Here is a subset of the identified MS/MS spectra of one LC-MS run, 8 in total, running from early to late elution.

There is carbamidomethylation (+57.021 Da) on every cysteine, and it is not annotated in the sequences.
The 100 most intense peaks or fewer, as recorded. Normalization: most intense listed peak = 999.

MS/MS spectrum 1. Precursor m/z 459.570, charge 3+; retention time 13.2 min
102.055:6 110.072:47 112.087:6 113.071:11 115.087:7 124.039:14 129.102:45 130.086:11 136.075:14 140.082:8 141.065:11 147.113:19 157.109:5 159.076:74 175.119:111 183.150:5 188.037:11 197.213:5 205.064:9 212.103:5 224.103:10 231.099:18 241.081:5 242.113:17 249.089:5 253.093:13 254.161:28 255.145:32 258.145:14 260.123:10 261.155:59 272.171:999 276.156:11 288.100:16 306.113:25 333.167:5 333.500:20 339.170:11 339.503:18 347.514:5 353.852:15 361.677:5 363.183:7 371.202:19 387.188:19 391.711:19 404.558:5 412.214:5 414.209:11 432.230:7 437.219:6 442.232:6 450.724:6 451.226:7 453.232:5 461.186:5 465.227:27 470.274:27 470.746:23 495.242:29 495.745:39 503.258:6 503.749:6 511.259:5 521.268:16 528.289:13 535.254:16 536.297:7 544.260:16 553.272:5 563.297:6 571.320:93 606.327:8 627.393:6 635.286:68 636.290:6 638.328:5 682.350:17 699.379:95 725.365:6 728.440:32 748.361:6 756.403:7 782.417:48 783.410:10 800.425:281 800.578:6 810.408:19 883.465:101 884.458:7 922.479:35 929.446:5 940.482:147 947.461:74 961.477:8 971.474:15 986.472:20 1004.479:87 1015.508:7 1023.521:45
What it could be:
* TGM(ox)TQTVVRDPR: 90%
Backbone bonds with an ion: 5 of 11
Organism: Sordaria macrospora
Measured neutral mass: 1375.688 Da
Stretches of unproven order: T4-D10
Peak annotations:
272.171 → y(2)
175.119 → y(1)
159.076 → b(2)
255.145 → y(2)-NH3
254.161 → y(2)-H2O
470.274 → int VVRD
306.113 → b(3)
371.202 → int VRD
242.113 → b(3)-CH4SO
288.100 → b(3)-H2O
544.260 → b(10)-H2O^2
141.065 → b(2)-H2O
205.064 → int GM(ox)
606.327 → y(11)-CH4SO^2
536.297 → y(9)^2
112.087 → R-NH3 immonium
638.328 → y(11)^2
249.089 → int M(ox)T
553.272 → b(10)^2
157.109 → y(1)-H2O

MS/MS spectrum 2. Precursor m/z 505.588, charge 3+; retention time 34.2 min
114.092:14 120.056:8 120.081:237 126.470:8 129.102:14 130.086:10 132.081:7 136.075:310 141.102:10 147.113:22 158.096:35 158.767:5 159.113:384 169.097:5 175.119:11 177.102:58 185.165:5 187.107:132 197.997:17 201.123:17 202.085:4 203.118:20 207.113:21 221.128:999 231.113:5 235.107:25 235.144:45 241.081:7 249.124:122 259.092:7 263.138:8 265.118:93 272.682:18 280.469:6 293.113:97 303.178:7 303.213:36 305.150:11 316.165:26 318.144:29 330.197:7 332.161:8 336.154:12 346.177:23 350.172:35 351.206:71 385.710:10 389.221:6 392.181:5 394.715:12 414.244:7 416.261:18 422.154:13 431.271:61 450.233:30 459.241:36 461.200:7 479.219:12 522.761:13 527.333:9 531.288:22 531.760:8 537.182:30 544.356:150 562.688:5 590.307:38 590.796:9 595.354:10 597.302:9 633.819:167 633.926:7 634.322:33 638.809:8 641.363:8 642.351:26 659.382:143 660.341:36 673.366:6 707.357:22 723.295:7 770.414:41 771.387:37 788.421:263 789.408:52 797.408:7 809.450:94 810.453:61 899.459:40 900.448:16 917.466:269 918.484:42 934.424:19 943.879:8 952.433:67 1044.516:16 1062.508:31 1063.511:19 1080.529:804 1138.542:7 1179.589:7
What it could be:
* TFSVYEEDLQRK: 99%
Backbone bonds with an ion: 11 of 11
Measured neutral mass: 1513.742 Da
Stretches of unproven order: none
Peak annotations:
221.128 → a(2)
1080.529 → y(8)
159.113 → int SV-CO
136.075 → Y immonium
917.466 → y(7)
788.421 → y(6)
120.081 → F immonium
633.819 → y(10)^2
544.356 → y(4)
659.382 → y(5)
187.107 → int SV
249.124 → b(2)
293.113 → int YE
265.118 → int YE-CO
431.271 → y(3)
235.144 → int VY-CO
770.414 → y(6)-H2O
899.459 → y(7)-H2O
590.307 → y(9)^2
459.241 → y(7)^2
303.213 → y(2)
350.172 → int SVY
634.322 → y(10)^2 isotope
1062.508 → y(8)-H2O
450.233 → y(7)-H2O^2
537.182 → int YEED
318.144 → b(3)-H2O
642.351 → y(5)-NH3
235.107 → int FS
147.113 → y(1)
707.357 → y(11)^2
207.113 → int FS-CO
1063.511 → y(8)-H2O isotope
272.682 → y(4)^2
900.448 → y(7)-NH3
129.102 → y(1)-H2O
422.154 → int YEE
394.715 → y(6)^2
336.154 → b(3)
130.086 → y(1)-NH3
385.710 → y(6)-H2O^2
527.333 → y(4)-NH3
263.138 → int VY
332.161 → int SVY-H2O
531.760 → y(8)-H2O^2
1179.589 → y(9)
259.092 → int EE
414.244 → y(3)-NH3
241.081 → int EE-H2O
330.197 → y(5)^2
392.181 → int VYE
231.113 → b(2)-H2O
169.097 → int SV-H2O

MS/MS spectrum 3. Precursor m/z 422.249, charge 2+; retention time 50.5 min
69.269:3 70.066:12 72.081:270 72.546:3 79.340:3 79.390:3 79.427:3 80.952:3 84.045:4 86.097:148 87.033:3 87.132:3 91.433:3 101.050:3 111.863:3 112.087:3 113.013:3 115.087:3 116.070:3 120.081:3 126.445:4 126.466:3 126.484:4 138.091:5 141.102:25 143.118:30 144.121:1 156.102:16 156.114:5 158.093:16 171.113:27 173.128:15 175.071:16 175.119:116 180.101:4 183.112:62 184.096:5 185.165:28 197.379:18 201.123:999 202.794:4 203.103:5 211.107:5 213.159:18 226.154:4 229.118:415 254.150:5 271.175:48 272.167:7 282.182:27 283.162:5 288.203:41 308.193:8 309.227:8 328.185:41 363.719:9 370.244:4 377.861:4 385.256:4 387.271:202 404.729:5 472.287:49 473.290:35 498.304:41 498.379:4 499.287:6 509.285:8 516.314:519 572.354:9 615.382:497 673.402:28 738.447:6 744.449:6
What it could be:
* DLVEVLR: 99%
Backbone bonds with an ion: 5 of 6
Organism: Sordaria macrospora
Measured neutral mass: 842.483 Da
Stretches of unproven order: D1-L2
Peak annotations:
201.123 → a(2)
516.314 → y(4)
615.382 → y(5)
229.118 → b(2)
72.081 → V immonium
387.271 → y(3)
86.097 → L/I immonium
175.119 → y(1)
271.175 → y(2)-NH3
328.185 → b(3)
288.203 → y(2)
498.304 → y(4)-H2O
185.165 → int LV-CO
213.159 → int LV
158.093 → y(1)-NH3
308.193 → y(5)^2
499.287 → y(4)-NH3
211.107 → b(2)-H2O
370.244 → y(3)-NH3
84.045 → E-H2O immonium
112.087 → R-NH3 immonium

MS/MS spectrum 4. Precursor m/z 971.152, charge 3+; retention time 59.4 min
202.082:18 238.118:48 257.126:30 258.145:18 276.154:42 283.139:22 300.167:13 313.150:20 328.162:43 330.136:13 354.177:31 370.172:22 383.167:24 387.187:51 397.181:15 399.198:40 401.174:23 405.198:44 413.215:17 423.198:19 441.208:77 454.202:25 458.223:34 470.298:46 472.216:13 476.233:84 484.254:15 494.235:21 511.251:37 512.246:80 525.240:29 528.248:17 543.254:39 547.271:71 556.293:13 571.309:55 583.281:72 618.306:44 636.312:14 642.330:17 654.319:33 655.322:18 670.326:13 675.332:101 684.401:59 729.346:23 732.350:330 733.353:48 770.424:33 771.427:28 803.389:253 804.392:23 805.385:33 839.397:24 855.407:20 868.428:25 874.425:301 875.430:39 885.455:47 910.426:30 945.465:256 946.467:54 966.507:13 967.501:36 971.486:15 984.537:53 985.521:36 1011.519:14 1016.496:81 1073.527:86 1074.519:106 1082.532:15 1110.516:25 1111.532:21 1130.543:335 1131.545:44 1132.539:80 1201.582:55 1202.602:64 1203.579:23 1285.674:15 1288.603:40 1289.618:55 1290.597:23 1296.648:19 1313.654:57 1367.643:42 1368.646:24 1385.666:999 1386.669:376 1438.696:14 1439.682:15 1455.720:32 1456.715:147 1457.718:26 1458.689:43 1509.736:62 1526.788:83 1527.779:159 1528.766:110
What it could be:
* DVKDLLSNVGSGGAAAAPSAGGAAAAGGAAAEEK: 99%
Backbone bonds with an ion: 23 of 33
Organism: Sordaria macrospora
Measured neutral mass: 2910.434 Da
Stretches of unproven order: D1-D4, S7-N8, G10-A14, E33-K34
Peak annotations:
1385.666 → y(17)
1386.669 → y(17) isotope
1130.543 → y(14)
732.350 → y(8)
874.425 → y(10)
945.465 → y(11)
803.389 → y(9)
1456.715 → y(18)
675.332 → y(7)
1073.527 → y(13)
476.233 → y(4)
1526.788 → b(17)
1016.496 → y(12)
441.208 → int PSAGGA
547.271 → y(5)
1509.736 → b(17)-NH3
684.401 → b(6)
1313.654 → b(14)
1201.582 → y(15)
571.309 → b(5)
946.467 → y(11) isotope
984.537 → b(9)
387.187 → y(3)-H2O
733.353 → y(8) isotope
885.455 → b(8)
470.298 → int KDLL
405.198 → y(3)
618.306 → y(6)
1131.545 → y(14) isotope
276.154 → y(2)
1367.643 → y(17)-H2O
1288.603 → y(16)
875.430 → y(10) isotope
967.501 → b(9)-NH3
458.223 → b(4)
1455.720 → b(16)
257.126 → int GGAA
1457.718 → y(18) isotope
868.428 → b(8)-NH3
1368.646 → y(17)-H2O isotope
804.392 → y(9) isotope
370.172 → int PSAGG
855.407 → y(22)-NH3^2
313.150 → int PSAG
1296.648 → b(14)-NH3
202.082 → int SN
258.145 → y(2)-H2O
1439.682 → y(18)-NH3
484.254 → b(9)-NH3^2
1285.674 → a(14)
1438.696 → b(16)-NH3
966.507 → b(9)-H2O
556.293 → b(11)-NH3^2

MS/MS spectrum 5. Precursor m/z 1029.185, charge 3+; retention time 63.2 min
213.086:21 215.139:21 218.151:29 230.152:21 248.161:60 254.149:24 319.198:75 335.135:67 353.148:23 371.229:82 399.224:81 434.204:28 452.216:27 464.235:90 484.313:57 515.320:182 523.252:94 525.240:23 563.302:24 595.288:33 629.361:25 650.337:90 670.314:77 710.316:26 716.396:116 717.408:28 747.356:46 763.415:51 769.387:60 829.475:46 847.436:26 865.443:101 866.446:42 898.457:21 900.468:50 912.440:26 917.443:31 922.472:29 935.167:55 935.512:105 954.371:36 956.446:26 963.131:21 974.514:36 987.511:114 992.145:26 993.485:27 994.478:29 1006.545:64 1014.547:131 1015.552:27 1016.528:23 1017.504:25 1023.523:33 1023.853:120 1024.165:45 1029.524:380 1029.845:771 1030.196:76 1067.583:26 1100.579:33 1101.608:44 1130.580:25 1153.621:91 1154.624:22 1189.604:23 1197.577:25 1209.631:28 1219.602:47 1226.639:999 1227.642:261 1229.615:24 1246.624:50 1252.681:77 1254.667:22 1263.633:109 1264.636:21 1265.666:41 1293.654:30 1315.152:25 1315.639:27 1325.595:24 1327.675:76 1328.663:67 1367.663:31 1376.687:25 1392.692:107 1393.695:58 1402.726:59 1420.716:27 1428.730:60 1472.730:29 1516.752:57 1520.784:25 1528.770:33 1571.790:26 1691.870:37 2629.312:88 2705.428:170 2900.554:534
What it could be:
* LSAADHDEDKEIAGLKEYLSHLSVSETK: 99%
Backbone bonds with an ion: 14 of 27
Organism: Sordaria macrospora
Measured neutral mass: 3084.533 Da
Stretches of unproven order: L1-H6, E8-D9, K10-L15, S25-E26, T27-K28
Peak annotations:
987.511 → y(9)
1263.633 → y(11)
1392.692 → y(12)
650.337 → y(6)
464.235 → y(4)
248.161 → y(2)
1393.695 → y(12) isotope
763.415 → y(7)
1246.624 → y(11)-NH3
900.468 → y(8)
954.371 → b(9)
595.288 → b(6)
1100.579 → y(10)
1023.523 → precursor-NH3^3
993.485 → b(18)^2
847.436 → b(16)^2
710.316 → b(7)
1520.784 → y(13)
254.149 → b(3)-H2O
563.302 → y(5)
230.152 → y(2)-H2O
1264.636 → y(11) isotope

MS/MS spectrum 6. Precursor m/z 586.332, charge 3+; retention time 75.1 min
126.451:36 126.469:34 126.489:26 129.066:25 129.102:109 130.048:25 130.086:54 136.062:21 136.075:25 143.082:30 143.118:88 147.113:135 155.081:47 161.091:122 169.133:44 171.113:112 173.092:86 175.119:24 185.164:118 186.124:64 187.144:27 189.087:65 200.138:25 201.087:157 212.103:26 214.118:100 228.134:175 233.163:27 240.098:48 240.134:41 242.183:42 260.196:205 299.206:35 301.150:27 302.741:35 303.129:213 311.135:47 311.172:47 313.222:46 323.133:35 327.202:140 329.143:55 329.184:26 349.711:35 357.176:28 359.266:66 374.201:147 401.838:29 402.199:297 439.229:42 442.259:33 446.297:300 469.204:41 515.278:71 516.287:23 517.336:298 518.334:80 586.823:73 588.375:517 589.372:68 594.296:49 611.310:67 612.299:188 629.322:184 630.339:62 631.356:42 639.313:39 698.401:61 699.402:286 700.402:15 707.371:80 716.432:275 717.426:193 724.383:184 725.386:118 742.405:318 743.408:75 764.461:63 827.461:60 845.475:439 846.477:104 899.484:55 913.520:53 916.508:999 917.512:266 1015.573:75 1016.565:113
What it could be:
* TSNVIGGLVAEQAASVLK: 99%
Backbone bonds with an ion: 15 of 17
Organism: Sordaria macrospora
Measured neutral mass: 1755.974 Da
Stretches of unproven order: T1-S2
Peak annotations:
916.508 → y(9)
588.375 → y(6)
845.475 → y(8)
742.405 → b(8)
446.297 → y(4)
517.336 → y(5)
402.199 → b(4)
699.402 → y(7)-NH3
716.432 → y(7)
917.512 → y(9) isotope
303.129 → b(3)
260.196 → y(2)
612.299 → b(7)-NH3
629.322 → b(7)
228.134 → int IGG
201.087 → int AE
374.201 → a(4)
327.202 → int NVI
147.113 → y(1)
161.091 → a(2)
171.113 → int IG
129.102 → y(1)-H2O
846.477 → y(8) isotope
214.118 → int NV
143.118 → int IG-CO
173.092 → int AE-CO
1015.573 → y(10)
743.408 → b(8) isotope
515.278 → b(5)
589.372 → y(6) isotope
611.310 → b(7)-H2O
359.266 → y(3)
189.087 → b(2)
186.124 → int NV-CO
827.461 → y(8)-H2O
329.143 → int AEQ
899.484 → y(9)-NH3
130.086 → y(1)-NH3
311.135 → int AEQ-H2O
349.711 → y(7)-H2O^2
143.082 → int AA
301.150 → int SNV
329.184 → int AASV
700.402 → y(7)-NH3 isotope

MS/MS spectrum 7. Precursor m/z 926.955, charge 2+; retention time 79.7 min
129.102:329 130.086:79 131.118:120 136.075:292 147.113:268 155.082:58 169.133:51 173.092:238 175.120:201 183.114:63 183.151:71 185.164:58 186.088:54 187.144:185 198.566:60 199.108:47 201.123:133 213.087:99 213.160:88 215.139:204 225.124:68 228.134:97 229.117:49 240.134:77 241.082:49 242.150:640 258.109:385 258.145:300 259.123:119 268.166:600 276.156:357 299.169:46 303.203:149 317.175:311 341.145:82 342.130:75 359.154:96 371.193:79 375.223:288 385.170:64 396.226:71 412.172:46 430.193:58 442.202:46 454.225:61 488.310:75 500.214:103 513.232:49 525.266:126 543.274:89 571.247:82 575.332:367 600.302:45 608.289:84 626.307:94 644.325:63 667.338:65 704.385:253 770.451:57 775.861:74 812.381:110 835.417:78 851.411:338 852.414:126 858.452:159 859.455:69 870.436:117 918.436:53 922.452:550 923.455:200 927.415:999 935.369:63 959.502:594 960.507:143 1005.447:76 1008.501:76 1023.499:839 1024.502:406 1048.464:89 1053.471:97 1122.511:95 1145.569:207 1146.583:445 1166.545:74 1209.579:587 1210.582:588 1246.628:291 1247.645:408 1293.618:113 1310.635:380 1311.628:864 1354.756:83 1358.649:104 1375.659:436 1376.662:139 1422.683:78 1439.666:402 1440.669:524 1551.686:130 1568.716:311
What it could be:
* ATIQETWTAM(ox)ESLVEK: 99%
Backbone bonds with an ion: 13 of 15
Organism: Sordaria macrospora
Measured neutral mass: 1851.895 Da
Stretches of unproven order: A1-T2, I3-Q4
Peak annotations:
1023.499 → y(9)
268.166 → b(3)-H2O
959.502 → y(9)-CH4SO
1210.582 → y(10) isotope
1209.579 → y(10)
922.452 → y(8)
1440.669 → y(12) isotope
1024.502 → y(9) isotope
1439.666 → y(12)
1310.635 → y(11)
575.332 → y(5)
276.156 → y(2)
851.411 → y(7)
129.102 → y(1)-H2O
258.145 → y(2)-H2O
1246.628 → y(11)-CH4SO
375.223 → y(3)
147.113 → y(1)
704.385 → y(6)
173.092 → b(2)
923.455 → y(8) isotope
858.452 → y(8)-CH4SO
960.507 → y(9)-CH4SO isotope
525.266 → b(5)-H2O
852.414 → y(7) isotope
1293.618 → y(11)-NH3
812.381 → b(7)-H2O
359.154 → int QET
626.307 → b(6)-H2O
543.274 → b(5)
341.145 → int QET-H2O
130.086 → y(1)-NH3
371.193 → int IQE
488.310 → y(4)
775.861 → y(13)-NH3^2
396.226 → b(4)-H2O
859.455 → y(8)-CH4SO isotope
644.325 → b(6)
155.082 → b(2)-H2O
918.436 → precursor-NH3^2

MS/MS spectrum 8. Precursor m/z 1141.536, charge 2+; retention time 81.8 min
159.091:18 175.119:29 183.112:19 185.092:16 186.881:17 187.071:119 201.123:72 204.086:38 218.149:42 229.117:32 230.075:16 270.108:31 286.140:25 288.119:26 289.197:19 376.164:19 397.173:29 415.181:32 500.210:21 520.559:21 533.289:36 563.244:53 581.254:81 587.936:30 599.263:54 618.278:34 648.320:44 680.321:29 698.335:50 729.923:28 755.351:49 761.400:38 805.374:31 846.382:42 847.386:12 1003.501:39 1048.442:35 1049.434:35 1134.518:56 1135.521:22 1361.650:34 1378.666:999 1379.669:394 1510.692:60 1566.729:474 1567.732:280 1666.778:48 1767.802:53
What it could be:
* EVGETTVGMPFMNQLDSDIAK: 99%
Backbone bonds with an ion: 11 of 20
Organism: Sordaria macrospora
Measured neutral mass: 2281.057 Da
Stretches of unproven order: E1-V2, T5-V7, P10-M12, N13-Q14, S17-I19, A20-K21
Peak annotations:
1378.666 → y(12)
1566.729 → y(14)
1379.669 → y(12) isotope
1567.732 → y(14) isotope
187.071 → int GE
201.123 → a(2)
599.263 → b(6)-H2O
698.335 → b(7)-H2O
755.351 → y(13)^2
648.320 → y(6)
218.149 → y(2)
1003.501 → y(9)
761.400 → y(7)
533.289 → y(5)
1361.650 → y(12)-NH3
229.117 → b(2)
415.181 → b(4)
270.108 → int GET-H2O
397.173 → b(4)-H2O
288.119 → int GET
286.140 → b(3)
376.164 → int MPF

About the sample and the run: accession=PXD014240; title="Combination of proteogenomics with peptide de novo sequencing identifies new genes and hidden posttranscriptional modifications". Origin (species): Sordaria macrospora. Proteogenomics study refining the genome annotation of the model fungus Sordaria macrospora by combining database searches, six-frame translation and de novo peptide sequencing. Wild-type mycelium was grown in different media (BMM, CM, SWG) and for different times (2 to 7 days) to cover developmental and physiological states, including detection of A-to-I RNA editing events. Sample details: strain: R19027 (wild type); genotype: wild type; genome: PRJNA391581; material: mycelium; time: 7 days; medium: BMM liquid medium; method: trypsin digestion, pH 8. The proteins were cleaved with trypsin.